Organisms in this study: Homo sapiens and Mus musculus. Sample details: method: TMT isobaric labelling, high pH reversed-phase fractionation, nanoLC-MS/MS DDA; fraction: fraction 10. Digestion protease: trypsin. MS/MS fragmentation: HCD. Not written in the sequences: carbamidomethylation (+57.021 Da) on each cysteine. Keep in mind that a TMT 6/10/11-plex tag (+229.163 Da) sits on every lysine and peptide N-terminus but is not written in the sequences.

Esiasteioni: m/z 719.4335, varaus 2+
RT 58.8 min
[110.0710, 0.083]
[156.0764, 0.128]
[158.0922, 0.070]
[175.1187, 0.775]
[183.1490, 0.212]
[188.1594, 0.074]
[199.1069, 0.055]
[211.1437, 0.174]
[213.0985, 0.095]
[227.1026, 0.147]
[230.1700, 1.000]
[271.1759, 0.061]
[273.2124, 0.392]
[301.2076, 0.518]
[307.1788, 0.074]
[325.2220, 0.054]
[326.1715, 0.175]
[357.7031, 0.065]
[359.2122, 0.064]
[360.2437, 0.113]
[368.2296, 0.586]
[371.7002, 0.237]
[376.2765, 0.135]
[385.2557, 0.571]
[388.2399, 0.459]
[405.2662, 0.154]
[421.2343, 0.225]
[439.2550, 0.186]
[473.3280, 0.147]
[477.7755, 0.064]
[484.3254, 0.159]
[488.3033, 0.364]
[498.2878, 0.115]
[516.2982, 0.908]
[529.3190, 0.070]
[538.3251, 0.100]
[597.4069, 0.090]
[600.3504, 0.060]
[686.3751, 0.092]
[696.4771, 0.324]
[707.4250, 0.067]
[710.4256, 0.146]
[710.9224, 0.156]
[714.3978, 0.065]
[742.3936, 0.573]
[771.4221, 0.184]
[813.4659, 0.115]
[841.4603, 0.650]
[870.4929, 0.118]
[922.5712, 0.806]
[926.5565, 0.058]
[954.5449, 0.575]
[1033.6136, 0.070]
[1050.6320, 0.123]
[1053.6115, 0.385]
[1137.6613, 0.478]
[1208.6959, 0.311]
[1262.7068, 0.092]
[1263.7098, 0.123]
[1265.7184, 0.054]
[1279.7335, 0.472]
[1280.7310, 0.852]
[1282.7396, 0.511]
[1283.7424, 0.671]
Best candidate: ASQPEVLVPIR
Probability correct: 0.99
Modified residues: only the fixed ones | Calculated mass: 1436.8554 Da | Precursor mass error: -2.1 ppm | Explained intensity: 69% | Bond coverage: 8 of 10 | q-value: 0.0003 | Termini: one end was not made by the enzyme | Order taken from the database: P4-E5, P9-I10
Explained peaks:
[110.0710, 0.083] "unassigned"
[156.0764, 0.128] "unassigned"
[158.0922, 0.070] "y1-NH3+"
[175.1187, 0.775] "y1+"
[183.1490, 0.212] "PI-CO internal"
[188.1594, 0.074] "unassigned"
[199.1069, 0.055] "PE-CO internal"
[211.1437, 0.174] "PI internal"
[213.0985, 0.095] "unassigned"
[227.1026, 0.147] "PE internal"
[230.1700, 1.000] "cleaved tag"
[271.1759, 0.061] "y2-NH3+"
[273.2124, 0.392] "a1+"
[301.2076, 0.518] "b1+"
[307.1788, 0.074] "unassigned"
[325.2220, 0.054] "unassigned"
[326.1715, 0.175] "PEV internal"
[357.7031, 0.065] "unassigned"
[359.2122, 0.064] "unassigned"
[360.2437, 0.113] "a2+"
[368.2296, 0.586] "y3-NH3+"
[371.7002, 0.237] "unassigned"
[376.2765, 0.135] "unassigned"
[385.2557, 0.571] "y3+"
[388.2399, 0.459] "b2+"
[405.2662, 0.154] "unassigned"
[421.2343, 0.225] "unassigned"
[439.2550, 0.186] "PEVL internal"
[473.3280, 0.147] "unassigned"
[477.7755, 0.064] "unassigned"
[484.3254, 0.159] "y4+"
[488.3033, 0.364] "a3+"
[498.2878, 0.115] "b3-H2O+"
[516.2982, 0.908] "b3+"
[529.3190, 0.070] "unassigned"
[538.3251, 0.100] "PEVLV internal"
[597.4069, 0.090] "y5+"
[600.3504, 0.060] "unassigned"
[686.3751, 0.092] "unassigned"
[696.4771, 0.324] "y6+"
[707.4250, 0.067] "unassigned"
[710.4256, 0.146] "precursor-H2O++"
[710.9224, 0.156] "precursor-NH3++"
[714.3978, 0.065] "a5+"
[742.3936, 0.573] "b5+"
[771.4221, 0.184] "unassigned"
[813.4659, 0.115] "a6+"
[841.4603, 0.650] "b6+"
[870.4929, 0.118] "unassigned"
[922.5712, 0.806] "y8+"
[926.5565, 0.058] "a7+"
[954.5449, 0.575] "b7+"
[1033.6136, 0.070] "y9-NH3+"
[1050.6320, 0.123] "y9+"
[1053.6115, 0.385] "b8+"
[1137.6613, 0.478] "y10+"
[1208.6959, 0.311] "unassigned"
[1262.7068, 0.092] "unassigned"
[1263.7098, 0.123] "unassigned"
[1265.7184, 0.054] "unassigned"
[1279.7335, 0.472] "unassigned"
[1280.7310, 0.852] "unassigned"
[1282.7396, 0.511] "unassigned"
[1283.7424, 0.671] "unassigned"